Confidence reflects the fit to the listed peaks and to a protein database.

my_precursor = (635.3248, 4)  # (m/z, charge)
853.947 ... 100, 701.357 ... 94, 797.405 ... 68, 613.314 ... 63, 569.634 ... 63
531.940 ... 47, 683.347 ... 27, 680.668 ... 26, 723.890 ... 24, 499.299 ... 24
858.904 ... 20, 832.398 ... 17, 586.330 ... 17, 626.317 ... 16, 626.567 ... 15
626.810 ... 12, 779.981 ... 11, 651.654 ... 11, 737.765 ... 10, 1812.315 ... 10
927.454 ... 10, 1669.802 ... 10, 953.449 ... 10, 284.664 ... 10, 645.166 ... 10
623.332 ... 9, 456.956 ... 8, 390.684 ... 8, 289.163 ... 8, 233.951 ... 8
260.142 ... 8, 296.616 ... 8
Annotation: {"289.163": "y2+", "499.299": "y4+", "586.330": "y5+", "701.357": "y6+", "832.398": "y7+", "723.890": "b13++", "797.405": "b14++", "531.940": "b14+++", "853.947": "b15++", "569.634": "b15+++", "613.314": "b16+++", "651.654": "b17+++", "680.668": "b18+++", "284.664": "y5-H2O++", "683.347": "y6-H2O+"}
Top candidate: GEVRPDITHQSLLM(ox)LMDSPLNR
Conf.: very likely
Bond coverage: 7 of 21
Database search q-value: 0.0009
Protein match: Ribosomal RNA small subunit methyltransferase NEP1 (Emg1, O35130)
Protein's organism: Mus musculus
Observed mass: 2537.270 Da
Termini: one end was not made by the enzyme

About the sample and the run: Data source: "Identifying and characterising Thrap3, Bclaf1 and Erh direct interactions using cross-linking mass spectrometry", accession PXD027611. Species of origin: Mus musculus. The sample: strain: mouse embryonic stem cells; material: nuclear extract; treatment: DSSO cross-linking; extract: anti-ARID1A immunoprecipitation, high-pH reversed-phase fractionated. The proteins had been digested by trypsin. Spectra were acquired by CID fragmentation; the instrument was Orbitrap Fusion Lumos.